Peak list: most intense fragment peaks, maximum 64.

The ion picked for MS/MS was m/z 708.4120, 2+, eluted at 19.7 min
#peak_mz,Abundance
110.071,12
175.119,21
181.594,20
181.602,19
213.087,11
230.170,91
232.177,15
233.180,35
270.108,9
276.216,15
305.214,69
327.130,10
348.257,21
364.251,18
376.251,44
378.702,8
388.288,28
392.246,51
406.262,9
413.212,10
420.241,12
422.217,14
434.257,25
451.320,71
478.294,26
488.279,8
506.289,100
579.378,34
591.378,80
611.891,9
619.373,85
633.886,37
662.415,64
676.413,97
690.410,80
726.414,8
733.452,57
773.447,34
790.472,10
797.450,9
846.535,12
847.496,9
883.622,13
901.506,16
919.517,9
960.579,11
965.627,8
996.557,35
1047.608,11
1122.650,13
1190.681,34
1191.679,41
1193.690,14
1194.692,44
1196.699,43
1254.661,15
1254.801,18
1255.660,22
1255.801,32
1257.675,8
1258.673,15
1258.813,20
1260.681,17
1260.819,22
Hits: {"(+304.21)-SNIAM(+15.99)QK(+304.21)": 0.99}
Mods: a TMTpro tag on the N-terminus, oxidation on M5 and a TMTpro tag on K7
Calculated mass: 1414.8099 Da
Mass error: -0.3 ppm
Source protein: Glycine N-acyltransferase (Glyat, Q91XE0)
Protein's organism: Mus musculus
Observed mass: 1414.809 Da
Labelled peaks:
mz,ion
305.21,tag ion
364.25,a1
392.25,b1
451.32,y1
478.29,a2
488.28,b2-H2O
506.29,b2
579.38,y2
591.38,a3
619.37,b3
662.42,a4
676.41,parent-CH4SO^2+
690.41,b4
726.41,y3
733.45,y4-CH4SO
773.45,b5-CH4SO
797.45,y4
846.54,y5-CH4SO
901.51,b6-CH4SO
960.58,y6-CH4SO

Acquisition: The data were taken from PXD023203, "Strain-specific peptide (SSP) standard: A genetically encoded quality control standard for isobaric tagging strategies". The material is from Mus musculus. Conditions of this sample: material: liver; mixed channels: liver from 8 mouse strains (129S1/SvImJ, A/J, C57BL/6J, CAST/EiJ, NOD/ShiLtJ, NZO/HlLtJ, PWK/PhJ, WSB/EiJ). Digestion: trypsin. Fragmentation was carried out by HCD, with Orbitrap Eclipse as the instrument.